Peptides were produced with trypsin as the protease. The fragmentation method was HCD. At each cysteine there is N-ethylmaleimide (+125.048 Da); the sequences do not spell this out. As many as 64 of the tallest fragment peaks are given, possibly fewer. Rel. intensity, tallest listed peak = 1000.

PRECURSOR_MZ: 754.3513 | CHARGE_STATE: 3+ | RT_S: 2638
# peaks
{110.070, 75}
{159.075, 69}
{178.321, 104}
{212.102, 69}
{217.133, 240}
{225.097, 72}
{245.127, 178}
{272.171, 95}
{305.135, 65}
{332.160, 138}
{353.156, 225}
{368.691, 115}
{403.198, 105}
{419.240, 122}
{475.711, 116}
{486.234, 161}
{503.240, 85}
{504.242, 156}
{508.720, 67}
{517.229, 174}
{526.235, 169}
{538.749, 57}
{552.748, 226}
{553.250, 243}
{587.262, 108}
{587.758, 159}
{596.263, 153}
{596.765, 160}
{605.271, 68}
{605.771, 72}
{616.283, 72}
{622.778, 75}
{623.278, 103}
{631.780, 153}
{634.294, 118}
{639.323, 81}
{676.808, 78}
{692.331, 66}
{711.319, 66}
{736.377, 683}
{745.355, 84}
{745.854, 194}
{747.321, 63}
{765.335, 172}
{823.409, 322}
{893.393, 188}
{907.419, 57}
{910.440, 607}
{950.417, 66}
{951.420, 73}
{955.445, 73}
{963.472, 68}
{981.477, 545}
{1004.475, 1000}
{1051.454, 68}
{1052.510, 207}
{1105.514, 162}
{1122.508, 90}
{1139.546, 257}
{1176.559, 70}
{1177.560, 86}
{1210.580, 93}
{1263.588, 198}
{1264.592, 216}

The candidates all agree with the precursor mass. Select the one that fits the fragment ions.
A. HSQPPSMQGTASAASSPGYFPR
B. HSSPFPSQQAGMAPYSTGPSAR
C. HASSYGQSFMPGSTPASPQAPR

Option A, HSQPPSMQGTASAASSPGYFPR. The matched b and y ions number 22 for A, 1 for B and 1 for C.

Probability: 0.99
Fragment ions: 736.377 [y6], 910.440 [y8], 981.477 [y9], 823.409 [y7], 1139.546 [y11], 553.250 [b11-18^2 13C], 217.133 [int FP-28], 552.748 [b11-18^2], 353.156 [b3], 1052.510 [y10], 893.393 [b8], 245.127 [int FP], 517.229 [b10-18^2], 765.335 [b7], 526.235 [b10^2], 596.765 [b12-18^2 13C], 596.263 [b12-18^2], 631.780 [b13-18^2], 419.240 [y3], 634.294 [b6], 475.711 [b9^2], 368.691 [y6^2], 403.198 [y7-18^2], 272.171 [y2], 1210.580 [y12], 1122.508 [b11], 639.323 [y5], 110.070 [imm H], 951.420 [b9 13C], 616.283 [b6-18], 605.771 [b12^2 13C], 225.097 [b2], 159.075 [int GT], 963.472 [y9-18], 1051.454 [b10], 605.271 [b12^2], 950.417 [b9], 747.321 [b7-18]